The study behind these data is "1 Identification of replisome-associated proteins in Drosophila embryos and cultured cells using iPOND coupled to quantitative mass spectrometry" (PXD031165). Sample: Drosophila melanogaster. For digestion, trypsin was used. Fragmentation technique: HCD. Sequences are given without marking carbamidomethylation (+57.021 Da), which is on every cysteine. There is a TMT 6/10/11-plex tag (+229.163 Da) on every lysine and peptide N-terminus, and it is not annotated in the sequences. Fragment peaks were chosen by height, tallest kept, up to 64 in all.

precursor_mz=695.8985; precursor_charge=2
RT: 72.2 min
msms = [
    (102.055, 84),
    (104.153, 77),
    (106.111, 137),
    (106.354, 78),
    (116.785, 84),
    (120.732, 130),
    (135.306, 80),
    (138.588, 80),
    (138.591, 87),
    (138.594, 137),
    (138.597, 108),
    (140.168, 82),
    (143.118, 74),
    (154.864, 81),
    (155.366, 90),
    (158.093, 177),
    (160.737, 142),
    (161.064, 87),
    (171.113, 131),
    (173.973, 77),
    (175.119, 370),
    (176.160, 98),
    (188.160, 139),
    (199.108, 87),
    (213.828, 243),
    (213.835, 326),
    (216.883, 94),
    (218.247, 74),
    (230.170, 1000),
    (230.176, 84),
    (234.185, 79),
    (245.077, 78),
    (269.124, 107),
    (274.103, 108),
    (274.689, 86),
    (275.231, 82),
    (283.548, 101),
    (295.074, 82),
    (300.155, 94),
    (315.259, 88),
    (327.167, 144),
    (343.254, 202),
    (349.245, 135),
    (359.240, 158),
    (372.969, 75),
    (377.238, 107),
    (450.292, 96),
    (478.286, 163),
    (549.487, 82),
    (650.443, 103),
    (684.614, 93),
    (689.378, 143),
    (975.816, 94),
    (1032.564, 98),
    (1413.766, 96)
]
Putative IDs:
1. FTPTQVEAIR (prob. 90%)
Modified residues: only the fixed ones; Formula: C60[13C]4H104N15[15N]O18; Error: +0.4 ppm; Matched intensity: 33%; Cleavages seen: 4 of 9; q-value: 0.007; From protein: RNA helicase aquarius (salsa, Q7KSN8); Taxon: Drosophila melanogaster; Observed mass: 1389.782 Da
Assigned peaks: 102.055 (imm. E), 158.093 (y1-NH3), 175.119 (y1), 230.170 (cleaved tag), 349.245 (a1), 359.240 (y3), 377.238 (b1), 450.292 (a2), 478.286 (b2), 1032.564 (b7)